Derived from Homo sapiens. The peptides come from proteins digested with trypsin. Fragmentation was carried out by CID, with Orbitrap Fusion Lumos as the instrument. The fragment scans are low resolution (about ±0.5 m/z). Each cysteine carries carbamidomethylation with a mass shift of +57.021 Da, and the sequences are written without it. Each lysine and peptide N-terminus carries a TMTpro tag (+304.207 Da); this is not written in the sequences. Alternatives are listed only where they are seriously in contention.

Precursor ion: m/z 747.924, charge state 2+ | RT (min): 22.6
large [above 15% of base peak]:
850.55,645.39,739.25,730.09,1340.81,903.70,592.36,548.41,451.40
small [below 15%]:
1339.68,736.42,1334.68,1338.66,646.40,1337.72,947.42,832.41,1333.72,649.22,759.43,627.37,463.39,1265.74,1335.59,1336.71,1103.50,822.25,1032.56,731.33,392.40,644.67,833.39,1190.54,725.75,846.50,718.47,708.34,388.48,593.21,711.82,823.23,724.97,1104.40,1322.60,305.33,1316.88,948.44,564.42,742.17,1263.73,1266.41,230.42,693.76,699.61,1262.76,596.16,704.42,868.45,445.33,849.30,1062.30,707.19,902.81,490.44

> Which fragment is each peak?
b_1+	392.40
y_1+	451.40
b_2+	463.39
y_2+	548.41
b_3+	592.36
b_3+ isotope	593.21
y_3-H2O+	627.37
y_3+	645.39
y_3+ isotope	646.40
b_4+	649.22
a_5+	708.34
b_5-H2O+	718.47
b_5+	736.42
prec-H2O++	739.25
y_4+	759.43
b_6-H2O+	832.41
y_5+	846.50
b_6+	850.55
y_6+	903.70
b_7+	947.42
b_7+ isotope	948.44
y_7+	1032.56
y_8+	1103.50
y_8+ isotope	1104.40

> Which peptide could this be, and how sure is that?
SAEGSNPPK
Probability correct: 0.99